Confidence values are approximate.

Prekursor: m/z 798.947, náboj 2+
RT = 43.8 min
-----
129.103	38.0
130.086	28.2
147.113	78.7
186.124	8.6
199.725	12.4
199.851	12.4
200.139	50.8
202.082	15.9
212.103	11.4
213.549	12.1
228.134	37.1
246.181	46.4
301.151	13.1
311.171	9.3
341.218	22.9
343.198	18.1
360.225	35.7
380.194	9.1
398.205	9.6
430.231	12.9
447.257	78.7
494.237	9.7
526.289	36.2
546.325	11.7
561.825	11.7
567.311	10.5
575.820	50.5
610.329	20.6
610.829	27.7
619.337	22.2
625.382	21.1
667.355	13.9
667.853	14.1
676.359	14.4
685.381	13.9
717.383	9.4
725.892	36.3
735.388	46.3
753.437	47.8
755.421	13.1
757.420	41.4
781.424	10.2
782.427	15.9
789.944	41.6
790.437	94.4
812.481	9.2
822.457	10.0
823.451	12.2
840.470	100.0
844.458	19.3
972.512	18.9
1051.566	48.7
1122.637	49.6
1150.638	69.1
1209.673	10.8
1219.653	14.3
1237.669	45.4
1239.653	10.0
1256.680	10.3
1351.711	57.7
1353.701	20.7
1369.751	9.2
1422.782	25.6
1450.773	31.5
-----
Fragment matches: 129.10 [y(1)-H2O], 130.09 [y(1)-NH3], 147.11 [y(1)], 200.14 [a(2)], 202.08 [SN internal], 212.10 [PN internal], 228.13 [b(2)], 246.18 [y(2)], 301.15 [NVS internal], 311.17 [PNV internal], 341.22 [b(3)], 343.20 [y(3)-NH3], 360.23 [y(3)], 398.21 [SPNV internal], 430.23 [y(4)-NH3], 447.26 [y(4)], 526.29 [b(10)++], 546.33 [y(5)], 567.31 [b(11)-NH3++], 575.82 [b(11)++], 610.33 [b(12)-H2O++], 610.83 [b(12)-NH3++], 619.34 [b(12)++], 625.38 [b(5)], 667.36 [b(13)-H2O++], 667.85 [b(13)-NH3++], 676.36 [b(13)++], 685.38 [y(13)++], 717.38 [b(14)-NH3++], 725.89 [b(14)++], 753.44 [b(7)], 757.42 [y(7)], 789.94 [p-H2O++], 790.44 [p-NH3++], 822.46 [b(8)-H2O], 823.45 [b(8)-NH3], 840.47 [b(8)], 844.46 [y(8)], 972.51 [y(10)], 1051.57 [b(10)], 1122.64 [a(11)], 1150.64 [b(11)], 1209.67 [a(12)], 1219.65 [b(12)-H2O], 1237.67 [b(12)], 1239.65 [y(12)-NH3], 1256.68 [y(12)], 1351.71 [b(13)], 1369.75 [y(13)], 1422.78 [a(14)], 1450.77 [b(14)]
Peptide: NLLQRGASPNVSNVK [99%]
Modified residues: none; Molecular formula: C67H117N23O22; Calculated mass: 1595.8744 Da; Bond coverage: 10 of 14; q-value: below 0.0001; Protein: Ankyrin-1 (Ank1, Q02357); Neutral mass: 1595.879 Da; Residues whose order the peaks leave open: N1-L2, Q4-R5, G6-A7, P9-N10

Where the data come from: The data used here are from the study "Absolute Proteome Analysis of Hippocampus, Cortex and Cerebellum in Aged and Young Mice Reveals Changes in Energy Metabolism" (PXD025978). The sample material stems from Mus musculus. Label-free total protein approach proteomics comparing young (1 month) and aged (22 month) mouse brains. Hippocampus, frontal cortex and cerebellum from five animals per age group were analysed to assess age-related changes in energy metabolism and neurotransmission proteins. Recorded for this sample: strain: C57BL/10J; extract: SDS lysate, MED FASP LysC and trypsin digest. Proteins were proteolysed with trypsin. Mass spectrometer Q Exactive HF, fragmentation HCD.